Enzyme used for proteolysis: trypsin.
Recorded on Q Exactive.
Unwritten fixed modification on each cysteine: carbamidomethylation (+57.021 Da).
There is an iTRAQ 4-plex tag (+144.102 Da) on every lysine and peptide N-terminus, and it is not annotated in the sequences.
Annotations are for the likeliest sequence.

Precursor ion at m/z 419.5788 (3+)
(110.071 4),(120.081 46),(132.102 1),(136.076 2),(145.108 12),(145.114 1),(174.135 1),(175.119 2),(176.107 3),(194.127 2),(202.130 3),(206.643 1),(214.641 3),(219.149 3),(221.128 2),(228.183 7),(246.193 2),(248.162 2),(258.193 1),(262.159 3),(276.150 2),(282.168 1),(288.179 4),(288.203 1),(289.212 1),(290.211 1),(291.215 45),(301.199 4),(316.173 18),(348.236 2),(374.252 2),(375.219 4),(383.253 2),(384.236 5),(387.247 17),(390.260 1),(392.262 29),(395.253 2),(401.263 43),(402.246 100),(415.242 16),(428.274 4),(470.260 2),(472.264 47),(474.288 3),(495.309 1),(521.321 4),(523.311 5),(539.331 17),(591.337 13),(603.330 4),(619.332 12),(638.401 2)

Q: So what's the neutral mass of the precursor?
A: Computed: 1255.715 Da. Method: (m/z − 1.00728) × 3.

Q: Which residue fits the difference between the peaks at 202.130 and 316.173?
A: Delta = 114.043; match: asparagine (N) (residue mass 114.043).

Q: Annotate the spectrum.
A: b4 472.26; Imm-F 120.08; y1 291.22; y2 392.26; b2 316.17; y3 539.33; a3 387.25; b3 415.24; a5 591.34; b5 619.33; tag ion 145.11; y5-H2O(2+) 384.24; y3-H2O 521.32; a2 288.18; b1 202.13; y2-H2O 374.25; y4 638.40; a1 174.14

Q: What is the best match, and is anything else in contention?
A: GNVGFVFTK (0.99)

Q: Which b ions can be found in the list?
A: b1, b2, b3, b4 and b5.

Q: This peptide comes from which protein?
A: Large ribosomal subunit protein uL10 (Rplp0, P14869), residues 84 to 92.

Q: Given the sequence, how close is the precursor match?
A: The theoretical m/z is 419.5796, which gives an error of -1.8 ppm.

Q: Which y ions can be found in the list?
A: y1, y2, y3 and y4.